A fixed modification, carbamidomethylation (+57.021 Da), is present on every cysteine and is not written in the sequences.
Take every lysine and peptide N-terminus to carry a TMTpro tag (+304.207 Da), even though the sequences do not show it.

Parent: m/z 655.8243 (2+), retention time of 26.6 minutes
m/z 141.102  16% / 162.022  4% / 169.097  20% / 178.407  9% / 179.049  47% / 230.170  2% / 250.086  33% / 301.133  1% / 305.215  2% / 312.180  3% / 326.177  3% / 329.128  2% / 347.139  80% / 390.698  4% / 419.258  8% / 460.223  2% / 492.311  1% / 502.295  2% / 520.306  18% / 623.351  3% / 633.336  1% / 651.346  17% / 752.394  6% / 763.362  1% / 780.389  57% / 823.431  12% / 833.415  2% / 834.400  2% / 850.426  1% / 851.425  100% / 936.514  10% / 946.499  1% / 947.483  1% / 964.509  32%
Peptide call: NTMEALPAC - high, 99%
PTMs: only the fixed ones; Molecular formula: C48[13C]7H92N12[15N]2O18S2; Error: +0.7 ppm; Explained intensity: 95%; Backbone bonds with an ion: 8 of 8; Specificity: one end was not made by the enzyme; Order not shown by the fragments: none
Fragment matches:
  851.425 b5
  347.139 y3
  780.389 b4
  179.049 y1
  250.086 y2
  964.509 b6
  169.097 int. PA
  520.306 b2
  651.346 b3
  141.102 int. PA-CO
  823.431 a5
  936.514 a6
  419.258 b1
  752.394 a4
  623.351 a3
  460.223 y4
  833.415 b5-H2O
  834.400 b5-NH3
  329.128 y3-H2O
  502.295 b2-H2O
  305.215 cleaved tag
  492.311 a2
  946.499 b6-H2O
  633.336 b3-H2O
  763.362 b4-NH3
  947.483 b6-NH3

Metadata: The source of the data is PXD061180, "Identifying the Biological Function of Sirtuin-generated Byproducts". Sampled organism(s): Homo sapiens. Conditions of this sample: strain: HCT116; material: cell lysate; extract: soluble fraction after 48-58 °C heat gradient; multiplexed treatments: water control, O-acetyl-ADP-ribose, ADP-ribose, nicotinamide, NAD, AMP (1 mM each). For digestion, trypsin was used. The peptide ions were fragmented by HCD; the mass spectrometer was Orbitrap Fusion Lumos.